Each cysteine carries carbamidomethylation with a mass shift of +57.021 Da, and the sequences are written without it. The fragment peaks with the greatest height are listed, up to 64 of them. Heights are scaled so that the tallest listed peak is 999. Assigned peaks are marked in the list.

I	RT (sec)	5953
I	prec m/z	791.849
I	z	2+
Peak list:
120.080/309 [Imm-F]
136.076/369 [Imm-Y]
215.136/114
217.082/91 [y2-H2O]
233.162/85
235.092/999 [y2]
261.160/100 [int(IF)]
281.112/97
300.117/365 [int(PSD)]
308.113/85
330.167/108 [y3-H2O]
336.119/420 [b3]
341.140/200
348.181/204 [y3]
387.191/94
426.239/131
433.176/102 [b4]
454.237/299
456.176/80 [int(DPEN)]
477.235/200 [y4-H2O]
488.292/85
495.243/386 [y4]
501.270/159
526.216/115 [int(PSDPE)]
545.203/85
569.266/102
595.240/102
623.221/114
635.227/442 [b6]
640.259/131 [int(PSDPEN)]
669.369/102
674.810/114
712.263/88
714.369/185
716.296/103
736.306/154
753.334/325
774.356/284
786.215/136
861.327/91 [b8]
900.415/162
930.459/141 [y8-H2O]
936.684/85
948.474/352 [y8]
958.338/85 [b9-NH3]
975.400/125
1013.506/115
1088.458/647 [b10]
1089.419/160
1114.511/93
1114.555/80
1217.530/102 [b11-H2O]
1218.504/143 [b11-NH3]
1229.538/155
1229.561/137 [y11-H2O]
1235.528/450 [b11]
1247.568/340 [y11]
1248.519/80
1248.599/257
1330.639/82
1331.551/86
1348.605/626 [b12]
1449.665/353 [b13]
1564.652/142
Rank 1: DGYPSDPENIFLTD
Probability correct: 99%
Molecular formula: C70H99N15O27; Theoretical neutral mass: 1581.6835 Da; Matched intensity: 62%; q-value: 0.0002; Residues whose order the peaks leave open: D1-Y3, S5-D6, P7-E8, N9-I10

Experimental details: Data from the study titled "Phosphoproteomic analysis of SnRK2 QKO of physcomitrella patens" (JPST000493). The study looks for phosphoproteins that act downstream of SnRK2 protein kinases in abscisic acid (ABA) signalling in the moss Physcomitrella patens. Phosphoproteomes of a SnRK2 quadruple knockout mutant were measured by label-free LC-MS/MS, presumably alongside wild type. Experimental condition: organism: Physcomitrella patens. The proteins underwent trypsin digestion. The data come from TripleTOF 5600.